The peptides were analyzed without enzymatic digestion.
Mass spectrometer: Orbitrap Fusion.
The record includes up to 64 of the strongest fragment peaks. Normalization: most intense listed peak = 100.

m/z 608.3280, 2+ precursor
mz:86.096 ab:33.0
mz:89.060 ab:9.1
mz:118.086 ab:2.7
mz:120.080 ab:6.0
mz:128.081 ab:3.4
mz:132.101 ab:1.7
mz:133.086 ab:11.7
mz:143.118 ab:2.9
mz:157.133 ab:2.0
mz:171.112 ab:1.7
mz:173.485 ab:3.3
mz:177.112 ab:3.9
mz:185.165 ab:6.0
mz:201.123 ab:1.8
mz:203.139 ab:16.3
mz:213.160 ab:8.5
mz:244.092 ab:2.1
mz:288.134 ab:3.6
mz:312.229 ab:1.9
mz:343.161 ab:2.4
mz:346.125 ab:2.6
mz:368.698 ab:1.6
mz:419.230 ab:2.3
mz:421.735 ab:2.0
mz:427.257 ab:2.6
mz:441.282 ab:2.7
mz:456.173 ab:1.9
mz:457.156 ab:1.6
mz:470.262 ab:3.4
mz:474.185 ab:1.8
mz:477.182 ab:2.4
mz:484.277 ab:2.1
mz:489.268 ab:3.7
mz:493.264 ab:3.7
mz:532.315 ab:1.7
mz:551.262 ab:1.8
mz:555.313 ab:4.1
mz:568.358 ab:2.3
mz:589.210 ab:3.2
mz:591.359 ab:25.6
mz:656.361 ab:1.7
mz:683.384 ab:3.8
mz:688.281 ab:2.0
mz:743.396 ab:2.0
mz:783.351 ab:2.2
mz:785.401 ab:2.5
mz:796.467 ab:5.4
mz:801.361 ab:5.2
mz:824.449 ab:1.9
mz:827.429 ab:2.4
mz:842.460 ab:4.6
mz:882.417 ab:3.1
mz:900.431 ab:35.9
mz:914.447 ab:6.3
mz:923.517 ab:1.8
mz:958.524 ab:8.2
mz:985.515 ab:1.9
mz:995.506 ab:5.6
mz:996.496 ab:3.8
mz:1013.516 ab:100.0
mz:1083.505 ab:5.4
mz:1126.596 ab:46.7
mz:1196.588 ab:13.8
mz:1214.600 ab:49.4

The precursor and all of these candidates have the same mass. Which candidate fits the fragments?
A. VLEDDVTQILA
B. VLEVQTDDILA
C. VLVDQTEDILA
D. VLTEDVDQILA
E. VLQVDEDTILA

VLVDQTEDILA, candidate C. Ion matches (b and y): 5 for A, 6 for B, 10 for C, 5 for D and 6 for E.

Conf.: secure
Annotated peaks: 203.139: y2, 213.160: b2, 312.229: b3, 427.257: b4, 555.313: b5, 656.361: b6, 785.401: b7, 900.431: b8, 1013.516: b9, 1126.596: b10, 882.417: b8-H2O, 995.506: b9-H2O, 996.496: b9-NH3, 185.165: a2, 985.515: a9, 244.092: DQ internal, 343.161: VDQ internal, 346.125: TED internal, 474.185: DQTE internal, 86.096: L/I immonium